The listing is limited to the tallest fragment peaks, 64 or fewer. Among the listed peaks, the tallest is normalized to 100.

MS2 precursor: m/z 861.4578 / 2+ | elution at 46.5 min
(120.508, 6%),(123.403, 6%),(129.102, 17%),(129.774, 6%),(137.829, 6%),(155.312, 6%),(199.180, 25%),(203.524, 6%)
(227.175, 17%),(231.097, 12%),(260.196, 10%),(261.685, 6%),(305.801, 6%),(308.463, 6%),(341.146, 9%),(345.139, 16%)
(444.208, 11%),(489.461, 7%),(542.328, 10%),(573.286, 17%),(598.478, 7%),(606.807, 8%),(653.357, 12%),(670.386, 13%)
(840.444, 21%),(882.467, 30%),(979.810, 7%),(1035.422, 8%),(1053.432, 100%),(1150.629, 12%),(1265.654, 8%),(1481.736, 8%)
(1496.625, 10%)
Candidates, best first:
1) KLSEDGPIPDQPNAIK (prob. 0.90)
Mods: none
Chemical formula: C75H124N20O26
Theoretical neutral mass: 1720.8996 Da
Intensity explained: 31%
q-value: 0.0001
Order taken from the database: K1-D5, G6-I8, P9-D10, P12-A14, I15-K16
Fragment annotation: 129.102 (y1-H2O), 260.196 (y2), 341.146 (internal-PDQ), 542.328 (y5), 573.286 (b5), 653.357 (y6-NH3), 670.386 (y6), 840.444 (b8), 882.467 (y8)

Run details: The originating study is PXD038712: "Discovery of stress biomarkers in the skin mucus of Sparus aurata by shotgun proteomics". The origin of the sample is Sparus aurata. Sample details: material: skin mucus; treatment: hypoxia. The sample was digested using trypsin. Spectra were acquired on Q Exactive.